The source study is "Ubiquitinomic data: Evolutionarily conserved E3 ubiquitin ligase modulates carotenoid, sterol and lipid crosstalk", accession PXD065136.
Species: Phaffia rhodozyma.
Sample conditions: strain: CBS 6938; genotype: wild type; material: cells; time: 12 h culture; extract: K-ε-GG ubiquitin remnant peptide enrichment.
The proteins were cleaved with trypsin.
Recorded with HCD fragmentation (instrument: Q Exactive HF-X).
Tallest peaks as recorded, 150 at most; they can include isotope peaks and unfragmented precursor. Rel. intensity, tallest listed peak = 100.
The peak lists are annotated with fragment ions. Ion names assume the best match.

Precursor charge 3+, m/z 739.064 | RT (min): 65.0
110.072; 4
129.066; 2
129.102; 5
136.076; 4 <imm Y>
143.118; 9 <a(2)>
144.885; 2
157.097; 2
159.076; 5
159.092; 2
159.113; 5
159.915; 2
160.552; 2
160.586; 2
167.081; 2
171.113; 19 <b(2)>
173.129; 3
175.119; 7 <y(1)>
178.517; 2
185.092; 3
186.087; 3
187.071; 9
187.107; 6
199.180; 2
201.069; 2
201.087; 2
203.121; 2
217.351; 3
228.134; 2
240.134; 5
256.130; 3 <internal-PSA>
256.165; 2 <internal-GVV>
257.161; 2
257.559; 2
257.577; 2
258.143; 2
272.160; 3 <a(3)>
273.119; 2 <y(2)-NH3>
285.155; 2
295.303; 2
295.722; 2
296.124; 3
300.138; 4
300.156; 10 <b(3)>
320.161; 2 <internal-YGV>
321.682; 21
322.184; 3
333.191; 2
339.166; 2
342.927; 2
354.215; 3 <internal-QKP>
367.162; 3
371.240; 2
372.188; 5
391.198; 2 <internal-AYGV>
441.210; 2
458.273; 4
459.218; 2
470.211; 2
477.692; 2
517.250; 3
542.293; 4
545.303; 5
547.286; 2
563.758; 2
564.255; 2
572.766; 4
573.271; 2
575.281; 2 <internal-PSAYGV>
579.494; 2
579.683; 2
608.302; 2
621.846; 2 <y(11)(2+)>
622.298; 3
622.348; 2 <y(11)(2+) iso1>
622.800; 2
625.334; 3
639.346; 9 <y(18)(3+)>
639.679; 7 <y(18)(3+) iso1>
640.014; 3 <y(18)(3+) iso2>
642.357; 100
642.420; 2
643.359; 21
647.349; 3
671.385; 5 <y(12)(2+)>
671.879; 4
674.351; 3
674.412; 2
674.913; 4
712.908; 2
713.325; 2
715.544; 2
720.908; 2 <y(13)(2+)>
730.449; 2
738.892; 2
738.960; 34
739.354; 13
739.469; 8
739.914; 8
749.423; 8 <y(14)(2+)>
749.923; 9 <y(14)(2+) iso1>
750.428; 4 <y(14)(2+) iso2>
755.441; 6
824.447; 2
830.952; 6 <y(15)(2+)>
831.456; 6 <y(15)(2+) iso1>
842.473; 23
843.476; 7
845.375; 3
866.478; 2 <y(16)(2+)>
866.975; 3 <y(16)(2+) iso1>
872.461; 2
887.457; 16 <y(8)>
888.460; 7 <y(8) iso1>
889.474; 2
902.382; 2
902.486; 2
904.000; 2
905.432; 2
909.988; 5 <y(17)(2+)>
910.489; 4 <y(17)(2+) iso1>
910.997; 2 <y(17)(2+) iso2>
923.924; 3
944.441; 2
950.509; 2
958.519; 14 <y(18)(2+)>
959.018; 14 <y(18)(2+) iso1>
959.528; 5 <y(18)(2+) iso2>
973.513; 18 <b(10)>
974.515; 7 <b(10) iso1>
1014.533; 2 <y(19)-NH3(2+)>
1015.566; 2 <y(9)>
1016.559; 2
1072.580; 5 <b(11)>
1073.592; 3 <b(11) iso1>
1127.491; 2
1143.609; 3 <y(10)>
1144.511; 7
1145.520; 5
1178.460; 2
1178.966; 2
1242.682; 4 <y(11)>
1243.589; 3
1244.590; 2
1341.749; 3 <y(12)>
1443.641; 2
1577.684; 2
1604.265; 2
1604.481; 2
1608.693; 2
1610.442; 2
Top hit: VAEPSAYGVVVQKPNSSVIDR
Conf.: 99%
Modifications: none; Share of listed intensity explained: 34%; Measured neutral mass: 2214.170 Da; Residues the ladder does not order: V1-A2, P14-D20